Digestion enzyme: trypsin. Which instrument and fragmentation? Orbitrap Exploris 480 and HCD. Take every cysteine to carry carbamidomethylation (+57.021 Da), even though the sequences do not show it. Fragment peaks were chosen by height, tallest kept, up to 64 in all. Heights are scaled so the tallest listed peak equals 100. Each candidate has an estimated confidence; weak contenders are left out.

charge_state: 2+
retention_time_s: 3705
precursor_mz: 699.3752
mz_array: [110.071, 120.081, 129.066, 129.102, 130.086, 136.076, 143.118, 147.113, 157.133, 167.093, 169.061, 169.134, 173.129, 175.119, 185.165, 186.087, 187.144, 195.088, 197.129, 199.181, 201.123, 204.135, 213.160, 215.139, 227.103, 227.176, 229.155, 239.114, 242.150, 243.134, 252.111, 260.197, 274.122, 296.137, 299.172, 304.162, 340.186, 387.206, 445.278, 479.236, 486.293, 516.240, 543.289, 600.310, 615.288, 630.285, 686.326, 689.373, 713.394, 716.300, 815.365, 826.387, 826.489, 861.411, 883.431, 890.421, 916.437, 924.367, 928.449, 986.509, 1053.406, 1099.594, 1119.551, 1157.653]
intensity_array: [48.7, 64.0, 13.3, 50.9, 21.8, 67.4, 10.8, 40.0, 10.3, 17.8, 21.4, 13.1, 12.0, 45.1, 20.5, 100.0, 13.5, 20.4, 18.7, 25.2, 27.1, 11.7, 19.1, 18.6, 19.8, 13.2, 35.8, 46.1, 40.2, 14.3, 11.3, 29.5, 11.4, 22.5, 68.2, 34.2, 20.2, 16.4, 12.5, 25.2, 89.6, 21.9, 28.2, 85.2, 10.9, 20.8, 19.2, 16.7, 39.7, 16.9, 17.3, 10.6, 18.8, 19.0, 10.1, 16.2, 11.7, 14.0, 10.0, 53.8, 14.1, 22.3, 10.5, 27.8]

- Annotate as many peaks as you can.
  {"147.113": "y1", "204.135": "y2", "543.289": "y6", "600.310": "y7", "713.394": "y8", "986.509": "y10", "1099.594": "y11", "186.087": "b2", "299.172": "b3", "129.102": "y1-H2O", "130.086": "y1-NH3", "169.061": "b2-NH3", "387.206": "internal-LIC"}

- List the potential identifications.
  1) GQLICLLGPNGAGK | good

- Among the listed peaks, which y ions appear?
  y1, y2, y6, y7, y8, y10 and y11.

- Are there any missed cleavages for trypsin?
  The peptide contains none.

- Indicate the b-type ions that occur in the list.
  b2 and b3.